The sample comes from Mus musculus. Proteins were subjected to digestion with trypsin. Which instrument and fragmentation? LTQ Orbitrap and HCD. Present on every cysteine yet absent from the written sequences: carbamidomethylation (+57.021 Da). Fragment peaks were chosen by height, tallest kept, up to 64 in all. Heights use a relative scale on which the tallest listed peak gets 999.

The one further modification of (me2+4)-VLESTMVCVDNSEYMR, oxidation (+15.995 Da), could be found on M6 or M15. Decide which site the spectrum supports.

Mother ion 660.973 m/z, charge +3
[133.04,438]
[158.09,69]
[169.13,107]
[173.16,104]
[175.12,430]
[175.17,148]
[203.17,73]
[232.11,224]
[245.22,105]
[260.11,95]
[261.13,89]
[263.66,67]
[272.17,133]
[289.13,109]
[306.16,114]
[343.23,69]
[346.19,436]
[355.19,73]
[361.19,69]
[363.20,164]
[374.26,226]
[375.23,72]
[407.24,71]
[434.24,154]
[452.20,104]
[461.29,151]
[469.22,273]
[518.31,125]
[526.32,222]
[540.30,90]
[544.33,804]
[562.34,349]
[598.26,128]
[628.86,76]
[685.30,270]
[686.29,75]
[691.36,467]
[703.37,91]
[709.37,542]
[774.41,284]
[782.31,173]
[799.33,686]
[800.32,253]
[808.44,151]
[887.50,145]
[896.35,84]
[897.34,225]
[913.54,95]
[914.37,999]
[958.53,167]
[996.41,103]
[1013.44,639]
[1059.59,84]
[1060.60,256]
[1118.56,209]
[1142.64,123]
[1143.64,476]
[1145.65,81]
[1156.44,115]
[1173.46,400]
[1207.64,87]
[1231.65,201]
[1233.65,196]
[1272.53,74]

The peptide is (me2+4)-VLESTM(ox)VCVDNSEYMR; the site is M6. The site that agrees with y6 at 799.33, y7 at 914.37 and y8 at 1013.44 is M6 and not M15.

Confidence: 90%
Peak annotations: 133.04 immonium C(cam), 158.09 y1-NH3, 175.12 y1, 232.11 internal VC-CO, 245.22 b2, 260.11 internal VC, 289.13 y2-NH3, 306.16 y2, 374.26 b3, 452.20 y3-NH3, 461.29 b4, 469.22 y3, 544.33 b5-H2O, 562.34 b5, 598.26 y4, 685.30 y5, 691.36 b6-H2O, 709.37 b6, 782.31 y6-NH3, 799.33 y6, 808.44 b7, 896.35 y7-H2O, 897.34 y7-NH3, 914.37 y7, 996.41 y8-NH3, 1013.44 y8, 1118.56 b10-CH4SO, 1156.44 y9-NH3, 1173.46 y9, 1272.53 y10